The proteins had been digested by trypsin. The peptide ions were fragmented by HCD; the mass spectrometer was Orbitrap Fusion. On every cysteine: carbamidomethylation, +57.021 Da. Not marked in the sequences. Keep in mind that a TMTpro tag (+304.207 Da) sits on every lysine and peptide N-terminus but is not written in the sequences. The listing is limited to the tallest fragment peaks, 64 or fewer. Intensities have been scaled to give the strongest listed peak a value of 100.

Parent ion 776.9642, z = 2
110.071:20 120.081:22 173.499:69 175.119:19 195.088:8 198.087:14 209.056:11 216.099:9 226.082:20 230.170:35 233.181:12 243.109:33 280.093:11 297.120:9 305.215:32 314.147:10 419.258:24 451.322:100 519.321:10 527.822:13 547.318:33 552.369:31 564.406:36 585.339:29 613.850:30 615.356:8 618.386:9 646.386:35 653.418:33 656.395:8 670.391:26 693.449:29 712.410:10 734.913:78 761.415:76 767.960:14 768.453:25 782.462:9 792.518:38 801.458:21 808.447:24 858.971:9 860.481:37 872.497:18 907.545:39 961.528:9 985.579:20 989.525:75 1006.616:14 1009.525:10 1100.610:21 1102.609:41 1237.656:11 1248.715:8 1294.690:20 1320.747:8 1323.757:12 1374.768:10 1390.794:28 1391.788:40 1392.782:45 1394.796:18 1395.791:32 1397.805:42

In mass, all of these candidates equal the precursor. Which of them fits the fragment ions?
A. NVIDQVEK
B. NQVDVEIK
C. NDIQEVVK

Which one? B, NQVDVEIK. The b and y ion matches total 3 for A, 13 for B and 3 for C.

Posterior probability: 99%
Peak assignments: 305.215: cleaved tag | 419.258: b1+ | 451.322: y1+ | 519.321: a2+ | 547.318: b2+ | 564.406: y2+ | 618.386: a3+ | 646.386: b3+ | 693.449: y3+ | 761.415: b4+ | 767.960: p-H2O++ | 768.453: p-NH3++ | 792.518: y4+ | 860.481: b5+ | 907.545: y5+ | 961.528: a6+ | 989.525: b6+ | 1006.616: y6+ | 1102.609: b7+